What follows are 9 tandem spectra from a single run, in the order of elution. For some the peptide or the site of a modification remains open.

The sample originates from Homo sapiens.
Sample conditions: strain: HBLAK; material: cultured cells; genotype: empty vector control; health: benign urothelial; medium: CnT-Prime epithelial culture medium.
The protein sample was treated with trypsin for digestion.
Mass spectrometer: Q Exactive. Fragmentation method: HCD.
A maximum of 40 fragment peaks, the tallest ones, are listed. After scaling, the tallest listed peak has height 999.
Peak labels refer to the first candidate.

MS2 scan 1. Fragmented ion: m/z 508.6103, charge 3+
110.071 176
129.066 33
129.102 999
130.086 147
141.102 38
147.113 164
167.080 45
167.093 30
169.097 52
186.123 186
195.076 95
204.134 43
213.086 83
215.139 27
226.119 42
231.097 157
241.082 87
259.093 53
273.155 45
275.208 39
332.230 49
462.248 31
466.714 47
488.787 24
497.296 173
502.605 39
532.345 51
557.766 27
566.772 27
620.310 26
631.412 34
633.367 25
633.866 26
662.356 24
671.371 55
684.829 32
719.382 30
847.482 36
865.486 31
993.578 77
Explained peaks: no ion series assigned
Suggested sequence: unidentified
Observed mass: 1522.809 Da

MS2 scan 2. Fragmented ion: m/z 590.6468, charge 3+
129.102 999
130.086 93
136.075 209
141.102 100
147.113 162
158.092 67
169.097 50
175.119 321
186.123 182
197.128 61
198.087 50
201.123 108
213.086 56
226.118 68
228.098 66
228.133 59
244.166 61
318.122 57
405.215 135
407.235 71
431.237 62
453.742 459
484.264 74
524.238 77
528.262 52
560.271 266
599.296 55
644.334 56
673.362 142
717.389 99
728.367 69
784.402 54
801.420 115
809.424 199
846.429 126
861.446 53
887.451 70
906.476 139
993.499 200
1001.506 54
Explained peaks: 175.119 is y1 +R, 431.237 is y3 +QQ, 673.362 is y5 +LE, 801.420 is y6 +Q, 728.367 is b5, 158.092 is y1-17
Suggested sequence: [+57.0215]-RKQEELQQLEQQR
Confidence: uncertain
Also possible: RK[+57.0215]QEELQQLEQQR (outside chance)
The site of the modification is ambiguous.
Observed mass: 1768.919 Da

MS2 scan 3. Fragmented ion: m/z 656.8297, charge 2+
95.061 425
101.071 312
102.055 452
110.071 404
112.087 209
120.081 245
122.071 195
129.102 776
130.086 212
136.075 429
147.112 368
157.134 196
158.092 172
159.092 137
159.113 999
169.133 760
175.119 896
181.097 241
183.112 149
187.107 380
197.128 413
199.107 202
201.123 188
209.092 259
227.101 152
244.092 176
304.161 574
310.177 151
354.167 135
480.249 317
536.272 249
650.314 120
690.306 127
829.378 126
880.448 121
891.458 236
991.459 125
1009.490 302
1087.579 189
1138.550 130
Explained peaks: no ion series assigned
Suggested sequence: no peptide assigned
Observed mass: 1311.645 Da

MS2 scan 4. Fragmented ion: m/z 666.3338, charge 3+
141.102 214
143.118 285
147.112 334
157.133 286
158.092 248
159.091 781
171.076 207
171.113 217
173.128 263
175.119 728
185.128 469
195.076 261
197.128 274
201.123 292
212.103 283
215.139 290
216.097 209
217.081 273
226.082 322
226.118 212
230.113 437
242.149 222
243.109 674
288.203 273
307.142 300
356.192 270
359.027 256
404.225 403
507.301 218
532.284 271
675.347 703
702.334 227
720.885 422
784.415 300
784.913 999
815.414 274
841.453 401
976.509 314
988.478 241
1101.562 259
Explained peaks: 507.301 is y3 +FRK[+57.0215], 217.081 is b2 +TD, 702.334 is b6, 815.414 is b7 +I
Suggested sequence: TDLEKDIISDTSGDFRK[+57.0215]
Confidence: outside chance
Also possible: TDLEKDIISD[+57.0215]TSGDFRK (outside chance); TDLEKDIISDTSGD[+57.0215]FRK (outside chance)
The site of the modification is ambiguous.
Observed mass: 1995.980 Da

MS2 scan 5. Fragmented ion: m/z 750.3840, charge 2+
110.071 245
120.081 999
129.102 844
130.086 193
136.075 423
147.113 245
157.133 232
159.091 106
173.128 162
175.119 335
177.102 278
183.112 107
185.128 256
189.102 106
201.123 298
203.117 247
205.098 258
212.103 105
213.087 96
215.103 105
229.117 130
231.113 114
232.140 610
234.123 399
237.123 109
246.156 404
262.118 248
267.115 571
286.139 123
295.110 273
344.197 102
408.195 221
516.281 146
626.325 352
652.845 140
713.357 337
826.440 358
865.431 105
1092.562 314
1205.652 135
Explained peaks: 147.113 is y1 +K, 865.431 is y7, 1092.562 is y10 +GGL, 1205.652 is y11 +I, 295.110 is b2 +M[+15.9949]F, 408.195 is b3 +I, 129.102 is y1-18, 130.086 is y1-17, 231.113 is b2-64, 344.197 is b3-64, 267.115 is a2, 120.081 is F immonium, 159.091 is W immonium
Suggested sequence: M[+15.9949]FIGGLSWDTTKK
Confidence: uncertain
Also possible: M[+15.9949]FIGGLSWDTSK[+14.0157]K (outside chance)
More than one peptide fits the precursor and some of the fragments.
Observed mass: 1498.753 Da

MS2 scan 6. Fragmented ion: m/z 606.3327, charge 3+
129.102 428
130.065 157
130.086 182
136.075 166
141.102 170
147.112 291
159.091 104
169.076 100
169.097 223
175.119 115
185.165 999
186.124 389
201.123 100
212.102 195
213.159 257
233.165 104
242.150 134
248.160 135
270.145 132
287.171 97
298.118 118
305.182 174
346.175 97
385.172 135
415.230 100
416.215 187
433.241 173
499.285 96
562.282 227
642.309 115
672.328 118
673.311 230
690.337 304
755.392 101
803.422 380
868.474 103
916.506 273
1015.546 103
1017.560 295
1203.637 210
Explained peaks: 147.112 is y1 +K, 248.160 is y2 +T, 305.182 is y3 +G, 433.241 is y4 +Q, 562.282 is y5 +E, 690.337 is y6 +Q, 803.422 is y7 +L, 916.506 is y8 +L, 1017.560 is y9 +T, 1203.637 is y10 +W, 130.086 is y1-17, 287.171 is y3-18, 415.230 is y4-18, 416.215 is y4-17, 672.328 is y6-18, 673.311 is y6-17, 129.102 is a1, 242.150 is internal LQ, 159.091 is W immonium
Suggested sequence: [+57.0215]-VLDTKWTLLQEQGTK
Confidence: uncertain
Also possible: VLDTK[+57.0215]WTLLQEQGTK (outside chance)
The site of the modification is ambiguous.
Observed mass: 1815.976 Da

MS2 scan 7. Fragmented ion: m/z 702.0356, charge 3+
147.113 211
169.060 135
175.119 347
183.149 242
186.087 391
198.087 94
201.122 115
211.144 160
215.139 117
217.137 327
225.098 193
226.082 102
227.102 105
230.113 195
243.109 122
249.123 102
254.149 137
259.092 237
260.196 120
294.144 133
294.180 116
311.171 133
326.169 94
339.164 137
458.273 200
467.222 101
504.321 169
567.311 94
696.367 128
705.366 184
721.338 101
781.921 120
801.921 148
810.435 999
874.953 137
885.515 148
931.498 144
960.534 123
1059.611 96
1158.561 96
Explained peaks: no ion series assigned
Suggested sequence: no reliable match
Observed mass: 2103.085 Da

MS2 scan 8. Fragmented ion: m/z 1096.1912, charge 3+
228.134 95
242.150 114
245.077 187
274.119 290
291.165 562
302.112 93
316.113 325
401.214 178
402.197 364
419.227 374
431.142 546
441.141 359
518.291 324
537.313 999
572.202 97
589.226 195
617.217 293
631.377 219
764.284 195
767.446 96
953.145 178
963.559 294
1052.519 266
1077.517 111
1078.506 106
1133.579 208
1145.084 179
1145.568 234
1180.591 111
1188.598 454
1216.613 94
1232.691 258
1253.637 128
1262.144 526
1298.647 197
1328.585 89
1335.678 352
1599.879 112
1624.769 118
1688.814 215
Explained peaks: 291.165 is y3 +SGK, 419.227 is y4 +Q, 518.291 is y5 +V, 631.377 is y6 +L, 1133.579 is y11, 1052.519 is y19^2, 1145.084 is y20^2 +K[+57.0215], 1188.598 is y21^2 +S, 1262.144 is y22^2 +F, 1335.678 is y23^2 +F, 316.113 is b3 +DAE, 431.142 is b4 +D, 617.217 is b5 +W, 764.284 is b6 +F, 1328.585 is b22^2, 401.214 is y4-18, 402.197 is y4-17, 1253.637 is y22-17^2, 589.226 is a5, 228.134 is internal LN, 245.077 is internal ED, 274.119 is internal DW-28, 302.112 is internal DW
Suggested sequence: DAEDWFFSK[+57.0215]TEELNREVATNSELVQSGK
Confidence: outside chance
Observed mass: 3285.552 Da

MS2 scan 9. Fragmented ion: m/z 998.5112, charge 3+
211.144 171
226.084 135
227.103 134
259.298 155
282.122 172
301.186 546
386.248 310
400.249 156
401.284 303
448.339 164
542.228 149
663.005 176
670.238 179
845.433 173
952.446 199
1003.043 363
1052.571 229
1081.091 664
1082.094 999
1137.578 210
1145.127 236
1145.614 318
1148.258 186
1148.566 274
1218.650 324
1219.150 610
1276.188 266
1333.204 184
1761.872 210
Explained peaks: 401.284 is y3 +ILR, 1003.043 is y17^2, 1052.571 is y18^2 +V, 1081.091 is y19^2 +G, 1145.127 is y20^2 +Q, 1218.650 is y21^2 +F, 1333.204 is y23^2 +DN, 1219.150 is y21^2 M+1
Suggested sequence: GGVNDNFQGVLQNVRFVFGTTPEDILR picked at isotope +1
Confidence: outside chance
Also possible: GGVN[+0.9840]DNFQGVLQNVRFVFGTTPEDILR (outside chance); GGVNDN[+0.9840]FQGVLQNVRFVFGTTPEDILR (outside chance); GGVNDNFQ[+0.9840]GVLQNVRFVFGTTPEDILR (outside chance)
Species: Homo sapiens; Observed mass: 2992.512 Da (M+1 peak)